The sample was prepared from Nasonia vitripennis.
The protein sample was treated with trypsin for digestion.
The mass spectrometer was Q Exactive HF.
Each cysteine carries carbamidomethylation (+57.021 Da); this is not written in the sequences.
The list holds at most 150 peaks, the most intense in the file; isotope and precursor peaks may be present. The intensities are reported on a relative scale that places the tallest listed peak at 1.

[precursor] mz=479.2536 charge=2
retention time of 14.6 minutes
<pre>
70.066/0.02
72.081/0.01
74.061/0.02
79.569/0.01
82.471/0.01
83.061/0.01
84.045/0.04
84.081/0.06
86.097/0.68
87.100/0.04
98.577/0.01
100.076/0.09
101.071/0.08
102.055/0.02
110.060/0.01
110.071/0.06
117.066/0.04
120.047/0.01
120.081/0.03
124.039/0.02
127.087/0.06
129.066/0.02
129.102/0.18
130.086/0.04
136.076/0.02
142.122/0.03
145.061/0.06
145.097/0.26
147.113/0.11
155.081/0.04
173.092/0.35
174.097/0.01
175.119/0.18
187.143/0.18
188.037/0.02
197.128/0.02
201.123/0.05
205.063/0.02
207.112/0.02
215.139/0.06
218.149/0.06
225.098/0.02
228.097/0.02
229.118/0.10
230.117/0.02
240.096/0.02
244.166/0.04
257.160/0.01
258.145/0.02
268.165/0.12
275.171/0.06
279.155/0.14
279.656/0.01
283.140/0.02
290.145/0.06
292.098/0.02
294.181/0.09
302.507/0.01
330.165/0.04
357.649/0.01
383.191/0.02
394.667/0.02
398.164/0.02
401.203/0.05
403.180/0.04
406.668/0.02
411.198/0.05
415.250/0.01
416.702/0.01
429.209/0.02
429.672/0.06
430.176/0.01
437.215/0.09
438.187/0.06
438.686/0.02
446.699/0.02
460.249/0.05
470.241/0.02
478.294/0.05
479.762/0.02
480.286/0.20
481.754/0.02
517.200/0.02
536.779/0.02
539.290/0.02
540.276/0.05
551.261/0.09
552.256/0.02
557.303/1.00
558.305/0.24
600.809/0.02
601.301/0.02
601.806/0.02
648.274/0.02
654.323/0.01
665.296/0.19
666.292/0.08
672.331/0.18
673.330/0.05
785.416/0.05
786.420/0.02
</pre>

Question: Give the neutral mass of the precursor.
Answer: A neutral mass of 956.493 Da follows from (m/z − 1.00728) × 2.

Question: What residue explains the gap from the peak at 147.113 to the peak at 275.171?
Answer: Gap of 128.058 observed, consistent with residue mass 128.059 for glutamine (Q).

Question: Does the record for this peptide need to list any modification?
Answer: No.

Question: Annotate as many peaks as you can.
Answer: 147.113 [y1 +K], 275.171 [y2 +Q], 460.249 [y4 +GQ], 557.303 [y5 +P], 279.155 [y5²⁺], 672.331 [y6 +D], 785.416 [y7 +I], 173.092 [b2 +AT], 401.203 [b4 +ID], 129.102 [y1-H2O], 130.086 [y1-NH3], 257.160 [y2-H2O], 258.145 [y2-NH3], 540.276 [y5-NH3], 654.323 [y6-H2O], 155.081 [b2-H2O], 268.165 [b3-H2O], 383.191 [b4-H2O], 145.097 [a2], 187.143 [int TI-CO], 197.128 [int TI-H2O], 201.123 [int ID-CO], 215.139 [int TI], 229.118 [int ID], 283.140 [int PGQ], 330.165 [int TID], 398.164 [int DPGQ], 411.198 [int PGQQ], 70.066 [Imm-P], 74.061 [Imm-T], 84.045 [Imm-Q-NH3], 84.081 [Imm-K-NH3], 86.097 [Imm-L/I], 101.071 [Imm-Q], 87.100 [Imm-L/I 13C], 174.097 [b2 13C], 279.656 [y5²⁺ 13C], 558.305 [y5 13C], 673.330 [y6 13C], 786.420 [y7 13C]

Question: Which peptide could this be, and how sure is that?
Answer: {"ATIDPGQQK": 0.99}

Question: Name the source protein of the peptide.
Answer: Importin N-terminal domain-containing protein (A0A7M7QBI2), residues 64 to 72; the same sequence is also encoded elsewhere (other genes: 2).

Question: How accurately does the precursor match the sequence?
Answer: -0.1 ppm, based on a calculated m/z of 479.2536.

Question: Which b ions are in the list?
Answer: b2 and b4.